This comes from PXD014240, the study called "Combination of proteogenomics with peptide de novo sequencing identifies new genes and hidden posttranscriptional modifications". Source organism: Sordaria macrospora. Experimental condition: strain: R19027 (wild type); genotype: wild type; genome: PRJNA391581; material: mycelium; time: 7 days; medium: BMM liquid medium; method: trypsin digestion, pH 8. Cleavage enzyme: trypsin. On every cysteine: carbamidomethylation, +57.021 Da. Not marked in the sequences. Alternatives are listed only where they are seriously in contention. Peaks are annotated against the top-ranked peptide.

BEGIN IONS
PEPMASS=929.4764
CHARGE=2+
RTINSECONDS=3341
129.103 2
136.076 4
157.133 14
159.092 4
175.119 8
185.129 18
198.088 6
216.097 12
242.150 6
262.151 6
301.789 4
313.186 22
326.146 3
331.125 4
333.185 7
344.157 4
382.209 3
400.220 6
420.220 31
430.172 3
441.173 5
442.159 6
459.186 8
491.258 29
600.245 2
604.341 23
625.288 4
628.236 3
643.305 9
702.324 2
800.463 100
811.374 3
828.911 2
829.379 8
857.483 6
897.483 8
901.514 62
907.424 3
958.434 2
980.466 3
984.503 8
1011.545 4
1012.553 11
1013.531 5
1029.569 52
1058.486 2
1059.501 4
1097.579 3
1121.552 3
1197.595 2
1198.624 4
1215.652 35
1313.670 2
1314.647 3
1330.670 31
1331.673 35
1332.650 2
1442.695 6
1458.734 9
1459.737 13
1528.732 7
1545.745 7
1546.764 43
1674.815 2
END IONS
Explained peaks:
- 175.119: y1 +R
- 262.151: y2 +S
- 333.185: y3 +A
- 420.220: y4 +S
- 491.258: y5 +A
- 604.341: y6 +L
- 800.463: y8 +PV
- 901.514: y9 +T
- 1029.569: y10 +Q
- 1215.652: y11 +W
- 1330.670: y12 +D
- 1458.734: y13 +Q
- 185.129: b2 +AL
- 313.186: b3 +Q
- 400.220: b4 +S
- 643.305: b6 +QD
- 829.379: b7 +W
- 1058.486: b9 +QT
- 1198.624: y11-NH3
- 1528.732: y14-NH3
- 828.911: y15-NH3++
- 382.209: b4-H2O
- 811.374: b7-H2O
- 157.133: a2
- 198.088: QS-H2O internal
- 216.097: QS internal
- 242.150: LQ internal
- 326.146: QSQ-H2O internal
- 331.125: SQD internal
- 344.157: QSQ internal
- 430.172: QDW internal
- 459.186: QSQD internal
- 159.092: immonium W
- 1331.673: y12 isotope
- 1459.737: y13 isotope
Top candidate: ALQSQDWQTPVLASASR (confidence 99%)
Chemical formula: C80H128N24O27 | Calculated monoisotopic mass: 1856.9381 Da | Cleavages seen: 14 of 16 | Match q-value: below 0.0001 | Organism: Sordaria macrospora | Peptide ends: one end was not made by the enzyme | Residues whose order the peaks leave open: A1-L2, P10-V11